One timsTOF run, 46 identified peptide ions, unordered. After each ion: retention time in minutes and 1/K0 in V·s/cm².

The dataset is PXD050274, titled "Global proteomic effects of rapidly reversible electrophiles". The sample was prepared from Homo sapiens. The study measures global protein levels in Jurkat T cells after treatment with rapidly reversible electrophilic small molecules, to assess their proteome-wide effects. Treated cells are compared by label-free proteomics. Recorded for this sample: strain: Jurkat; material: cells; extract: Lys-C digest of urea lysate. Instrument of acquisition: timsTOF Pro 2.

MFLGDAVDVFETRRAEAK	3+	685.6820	37.4	0.931
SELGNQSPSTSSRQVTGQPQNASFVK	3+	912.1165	24.4	0.969
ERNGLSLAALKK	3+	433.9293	24.0	0.735
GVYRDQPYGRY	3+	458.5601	21.6	0.731
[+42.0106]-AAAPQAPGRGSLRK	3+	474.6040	18.7	0.763
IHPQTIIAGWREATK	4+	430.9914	29.9	0.739
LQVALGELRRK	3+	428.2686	25.4	0.703
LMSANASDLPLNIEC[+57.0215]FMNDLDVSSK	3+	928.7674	53.7	0.989
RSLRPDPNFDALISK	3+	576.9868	30.1	0.841
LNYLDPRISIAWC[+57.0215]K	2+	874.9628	38.2	1.088
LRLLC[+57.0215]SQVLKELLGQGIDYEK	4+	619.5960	44.4	0.844
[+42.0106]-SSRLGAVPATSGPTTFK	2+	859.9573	30.0	1.066
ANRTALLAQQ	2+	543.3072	22.1	0.831
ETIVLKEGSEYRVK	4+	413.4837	24.0	0.735
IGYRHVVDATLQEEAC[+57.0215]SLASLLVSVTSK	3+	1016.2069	52.6	1.086
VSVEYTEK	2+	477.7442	19.9	0.793
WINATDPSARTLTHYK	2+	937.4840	26.6	1.120
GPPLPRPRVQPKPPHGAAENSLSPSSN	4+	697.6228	23.1	0.908
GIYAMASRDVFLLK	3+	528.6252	38.3	0.792
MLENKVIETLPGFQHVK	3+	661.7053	48.8	0.911
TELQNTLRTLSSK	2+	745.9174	29.7	1.005
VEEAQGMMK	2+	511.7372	19.6	0.801
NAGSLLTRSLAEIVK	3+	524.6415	39.8	0.768
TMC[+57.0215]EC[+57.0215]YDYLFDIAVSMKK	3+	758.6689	44.9	0.965
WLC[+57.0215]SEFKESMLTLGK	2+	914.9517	38.5	1.116
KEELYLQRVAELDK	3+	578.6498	30.3	0.799
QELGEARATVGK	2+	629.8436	18.0	0.916
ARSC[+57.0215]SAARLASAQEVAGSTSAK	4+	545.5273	20.0	0.814
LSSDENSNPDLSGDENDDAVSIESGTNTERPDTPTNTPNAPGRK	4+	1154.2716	26.4	1.131
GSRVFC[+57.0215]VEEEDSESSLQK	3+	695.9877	26.1	0.905
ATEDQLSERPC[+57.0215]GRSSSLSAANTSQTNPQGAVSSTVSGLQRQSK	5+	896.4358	27.7	1.065
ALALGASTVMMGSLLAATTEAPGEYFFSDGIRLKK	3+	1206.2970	52.6	1.265
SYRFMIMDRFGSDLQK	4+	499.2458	35.3	0.814
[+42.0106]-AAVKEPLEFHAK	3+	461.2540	27.8	0.758
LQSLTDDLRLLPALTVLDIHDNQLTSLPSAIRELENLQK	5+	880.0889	55.2	1.108
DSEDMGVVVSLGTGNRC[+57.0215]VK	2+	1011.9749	31.9	1.241
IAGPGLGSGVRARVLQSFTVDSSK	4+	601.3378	33.8	0.900
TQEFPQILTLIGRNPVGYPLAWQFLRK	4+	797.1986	51.1	1.024
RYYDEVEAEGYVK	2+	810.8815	26.3	1.001
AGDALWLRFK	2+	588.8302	35.2	0.901
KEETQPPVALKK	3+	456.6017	17.4	0.720
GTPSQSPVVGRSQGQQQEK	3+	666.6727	16.1	0.807
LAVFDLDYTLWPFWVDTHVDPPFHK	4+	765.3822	54.2	0.939
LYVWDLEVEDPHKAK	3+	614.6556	34.6	0.882
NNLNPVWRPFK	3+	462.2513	31.7	0.776
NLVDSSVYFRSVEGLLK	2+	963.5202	44.6	1.184